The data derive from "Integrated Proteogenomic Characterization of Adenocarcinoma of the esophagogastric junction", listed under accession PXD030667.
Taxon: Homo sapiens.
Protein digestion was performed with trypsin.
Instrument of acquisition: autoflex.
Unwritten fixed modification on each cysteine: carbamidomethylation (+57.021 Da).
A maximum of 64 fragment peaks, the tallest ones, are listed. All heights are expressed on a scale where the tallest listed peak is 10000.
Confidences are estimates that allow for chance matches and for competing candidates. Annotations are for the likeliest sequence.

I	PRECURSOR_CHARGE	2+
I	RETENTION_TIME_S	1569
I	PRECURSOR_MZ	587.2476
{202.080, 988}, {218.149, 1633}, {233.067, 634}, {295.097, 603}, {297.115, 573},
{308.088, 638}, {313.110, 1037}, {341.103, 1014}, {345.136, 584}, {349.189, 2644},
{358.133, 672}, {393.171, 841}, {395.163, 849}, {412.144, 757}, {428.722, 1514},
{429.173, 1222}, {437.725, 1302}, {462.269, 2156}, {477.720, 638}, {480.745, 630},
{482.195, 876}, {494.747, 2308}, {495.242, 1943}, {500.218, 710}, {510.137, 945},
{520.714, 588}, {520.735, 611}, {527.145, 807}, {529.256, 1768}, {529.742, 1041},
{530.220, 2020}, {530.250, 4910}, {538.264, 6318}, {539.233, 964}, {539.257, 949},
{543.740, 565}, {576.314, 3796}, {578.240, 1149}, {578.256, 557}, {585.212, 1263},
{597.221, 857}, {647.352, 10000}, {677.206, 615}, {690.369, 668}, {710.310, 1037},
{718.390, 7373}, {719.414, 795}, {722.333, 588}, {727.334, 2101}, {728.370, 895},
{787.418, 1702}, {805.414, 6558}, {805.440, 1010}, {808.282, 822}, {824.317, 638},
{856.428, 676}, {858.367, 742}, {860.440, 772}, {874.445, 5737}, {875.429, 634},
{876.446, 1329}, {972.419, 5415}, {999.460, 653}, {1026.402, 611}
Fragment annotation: y2 = 218.149, y3 = 349.189, y4 = 462.269, y5 = 576.314, y6 = 647.352, y7 = 718.390, y8 = 805.414, y9 = 972.419, y10^2 = 543.740, b2 = 202.080, b5 = 527.145, y8-H2O = 787.418, y9-H3PO4 = 874.445, y9-H3PO4^2 = 437.725, y10-H3PO4^2 = 494.747, b4-H3PO4 = 358.133, b5-H3PO4 = 429.173, b8-H3PO4 = 727.334, b8-NH3 = 808.282, b9-H3PO4 = 858.367, parent-H3PO4^2 = 538.264, parent-H2O^2 = 578.240
Ranking:
1. SNS(ph)SAANLMAK (0.80)
2. SNSS(ph)AANLMAK (0.15)
Neutral mass: 1172.481 Da